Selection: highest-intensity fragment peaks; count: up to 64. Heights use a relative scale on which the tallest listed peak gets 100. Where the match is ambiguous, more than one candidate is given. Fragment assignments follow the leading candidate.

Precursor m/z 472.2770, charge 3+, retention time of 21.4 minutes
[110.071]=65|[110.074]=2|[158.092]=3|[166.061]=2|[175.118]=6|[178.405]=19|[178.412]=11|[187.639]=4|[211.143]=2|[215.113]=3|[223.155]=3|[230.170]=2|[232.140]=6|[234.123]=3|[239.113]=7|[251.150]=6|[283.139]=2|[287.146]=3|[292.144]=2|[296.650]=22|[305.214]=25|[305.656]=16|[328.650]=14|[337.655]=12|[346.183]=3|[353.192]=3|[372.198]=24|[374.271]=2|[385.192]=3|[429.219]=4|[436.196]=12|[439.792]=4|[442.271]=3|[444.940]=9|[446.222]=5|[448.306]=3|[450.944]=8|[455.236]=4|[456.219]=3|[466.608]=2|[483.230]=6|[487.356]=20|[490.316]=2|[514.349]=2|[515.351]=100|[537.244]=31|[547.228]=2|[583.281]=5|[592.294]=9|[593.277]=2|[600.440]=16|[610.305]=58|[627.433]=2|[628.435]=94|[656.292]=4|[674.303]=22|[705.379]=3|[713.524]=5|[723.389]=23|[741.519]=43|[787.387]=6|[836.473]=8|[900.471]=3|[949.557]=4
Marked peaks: immonium H 110.071, y1-NH3 158.092, y1 175.118, y2-NH3 215.113, internal LH-CO 223.155, y2 232.140, internal HT 239.113, internal LH 251.150, tag ion 305.214, y6-CH4SO(2+) 305.656, y6-H2O(2+) 328.650, y6(2+) 337.655, y4-CH4SO 372.198, a1 374.271, y7-H2O(2+) 385.192, y4 436.196, b5(2+) 439.792, parent-CH4SO(3+) 450.944, a2 487.356, b6(2+) 490.316, b2 515.351, y5 537.244, a3 600.440, y6-CH4SO 610.305, b3 628.435, y6-H2O 656.292, y6 674.303, a4 713.524, y7-CH4SO 723.389, b4 741.519, y7 787.387, y8-CH4SO 836.473, y8 900.471, y9-CH4SO 949.557
Leading candidate: (tmtpro)-PLLLHTGM(ox)GR [99%]
Elemental formula: C56[13C]7H108N16[15N]2O16S
Precursor mass error: +0.3 ppm
Explained intensity: 82%
Bonds covered: 7 of 9
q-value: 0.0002
Species: Homo sapiens
Precursor neutral mass: 1413.809 Da

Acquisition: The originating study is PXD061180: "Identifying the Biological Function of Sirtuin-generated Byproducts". The origin of the sample is Homo sapiens. Conditions of this sample: strain: HCT116; material: cell lysate; extract: soluble fraction after 48-58 °C heat gradient; multiplexed treatments: water control, O-acetyl-ADP-ribose, ADP-ribose, nicotinamide, NAD, AMP (1 mM each). Protease for the digest: trypsin. Spectra were recorded on Orbitrap Fusion Lumos using HCD fragmentation.